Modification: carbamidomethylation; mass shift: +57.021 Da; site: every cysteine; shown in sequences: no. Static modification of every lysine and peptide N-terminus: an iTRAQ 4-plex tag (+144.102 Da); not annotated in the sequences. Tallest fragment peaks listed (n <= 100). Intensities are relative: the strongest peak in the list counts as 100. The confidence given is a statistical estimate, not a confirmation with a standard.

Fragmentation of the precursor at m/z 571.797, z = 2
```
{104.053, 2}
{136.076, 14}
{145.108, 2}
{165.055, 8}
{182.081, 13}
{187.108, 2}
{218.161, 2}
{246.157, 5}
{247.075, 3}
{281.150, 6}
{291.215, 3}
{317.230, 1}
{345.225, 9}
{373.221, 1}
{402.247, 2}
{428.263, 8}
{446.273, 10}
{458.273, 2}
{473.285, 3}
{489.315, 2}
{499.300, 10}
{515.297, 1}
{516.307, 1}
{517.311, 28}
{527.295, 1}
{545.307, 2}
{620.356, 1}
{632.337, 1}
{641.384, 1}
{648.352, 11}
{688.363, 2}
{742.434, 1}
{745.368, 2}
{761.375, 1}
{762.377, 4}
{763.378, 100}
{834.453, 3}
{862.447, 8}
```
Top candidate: TVTAMDVVY
Estimated confidence: 0.99
Lower-ranked matches: none close
Modifications: only the fixed ones; Chemical formula: C48[13C]3H83N10[15N]O16S; Monoisotopic mass: 1141.5811 Da; Matched intensity: 87%; Bond coverage: 8 of 8; Order taken from the database: none
Assigned peaks:
* 182.08 = y(1)
* 281.15 = y(2)
* 246.16 = b(1)
* 345.23 = b(2)
* 446.27 = b(3)
* 517.31 = b(4)
* 648.35 = b(5)
* 763.38 = b(6)
* 862.45 = b(7)
* 428.26 = b(3)-18
* 499.30 = b(4)-18
* 745.37 = b(6)-18
* 218.16 = a(1)
* 317.23 = a(2)
* 489.32 = a(4)
* 620.36 = a(5)
* 834.45 = a(7)
* 247.08 = internal MD
* 104.05 = immonium M
* 136.08 = immonium Y
* 145.11 = tag ion

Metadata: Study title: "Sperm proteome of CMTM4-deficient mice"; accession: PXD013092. The sample was obtained from Mus musculus. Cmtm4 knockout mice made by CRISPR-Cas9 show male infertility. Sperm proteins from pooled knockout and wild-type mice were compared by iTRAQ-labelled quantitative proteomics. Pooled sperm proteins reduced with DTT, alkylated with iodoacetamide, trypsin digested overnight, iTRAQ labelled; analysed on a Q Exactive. The sample: material: sperm; itraq mix: Cmtm4 knockout and wild type. The protease used was trypsin. Data were collected on Q Exactive.